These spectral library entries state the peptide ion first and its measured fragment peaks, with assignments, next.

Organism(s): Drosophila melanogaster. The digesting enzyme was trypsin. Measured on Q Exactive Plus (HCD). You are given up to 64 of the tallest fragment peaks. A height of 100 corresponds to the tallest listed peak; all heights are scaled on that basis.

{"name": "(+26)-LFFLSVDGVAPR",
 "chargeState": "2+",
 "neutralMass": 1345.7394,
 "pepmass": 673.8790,
 "ions": [
  {"mz": 1207.648, "intensity": 1, "assignment": "y11"},
  {"mz": 1060.578, "intensity": 67, "assignment": "y10"},
  {"mz": 1042.568, "intensity": 2, "assignment": "y10-H2O"},
  {"mz": 989.561, "intensity": 1},
  {"mz": 913.510, "intensity": 38, "assignment": "y9"},
  {"mz": 895.497, "intensity": 1, "assignment": "y9-H2O"},
  {"mz": 801.355, "intensity": 1},
  {"mz": 800.426, "intensity": 57, "assignment": "y8"},
  {"mz": 782.418, "intensity": 1, "assignment": "y8-H2O"},
  {"mz": 713.394, "intensity": 16, "assignment": "y7"},
  {"mz": 664.872, "intensity": 1, "assignment": "p-H2O^2"},
  {"mz": 634.361, "intensity": 2, "assignment": "b5"},
  {"mz": 616.349, "intensity": 6, "assignment": "b5-H2O"},
  {"mz": 614.326, "intensity": 19, "assignment": "y6"},
  {"mz": 547.328, "intensity": 5, "assignment": "b4"},
  {"mz": 519.332, "intensity": 3, "assignment": "a4"},
  {"mz": 499.299, "intensity": 31, "assignment": "y5"},
  {"mz": 442.278, "intensity": 2, "assignment": "y4"},
  {"mz": 434.244, "intensity": 42, "assignment": "b3"},
  {"mz": 406.249, "intensity": 1, "assignment": "a3"},
  {"mz": 349.227, "intensity": 1},
  {"mz": 348.192, "intensity": 2, "assignment": "y7-H2O^2"},
  {"mz": 343.209, "intensity": 8, "assignment": "y3"},
  {"mz": 331.238, "intensity": 3},
  {"mz": 330.181, "intensity": 1},
  {"mz": 326.182, "intensity": 2, "assignment": "y3-NH3"},
  {"mz": 321.160, "intensity": 3},
  {"mz": 293.165, "intensity": 4},
  {"mz": 287.192, "intensity": 1},
  {"mz": 287.175, "intensity": 91, "assignment": "b2"},
  {"mz": 272.172, "intensity": 10, "assignment": "y2"},
  {"mz": 261.160, "intensity": 1, "assignment": "int FL"},
  {"mz": 259.181, "intensity": 100, "assignment": "a2"},
  {"mz": 255.145, "intensity": 3, "assignment": "y2-NH3"},
  {"mz": 233.165, "intensity": 4, "assignment": "int FL-CO"},
  {"mz": 231.186, "intensity": 1},
  {"mz": 223.695, "intensity": 1},
  {"mz": 223.685, "intensity": 1},
  {"mz": 202.159, "intensity": 1},
  {"mz": 201.124, "intensity": 2, "assignment": "int LS"},
  {"mz": 188.143, "intensity": 3},
  {"mz": 175.119, "intensity": 3, "assignment": "y1"},
  {"mz": 147.113, "intensity": 3},
  {"mz": 146.102, "intensity": 1},
  {"mz": 146.096, "intensity": 29},
  {"mz": 136.076, "intensity": 3},
  {"mz": 129.102, "intensity": 2},
  {"mz": 123.081, "intensity": 1},
  {"mz": 120.081, "intensity": 6, "assignment": "immonium F"},
  {"mz": 117.953, "intensity": 1},
  {"mz": 117.842, "intensity": 4},
  {"mz": 112.112, "intensity": 6, "assignment": "a1"},
  {"mz": 101.501, "intensity": 2},
  {"mz": 99.045, "intensity": 2},
  {"mz": 97.169, "intensity": 5},
  {"mz": 97.065, "intensity": 2}
]}
Est. probability: 0.85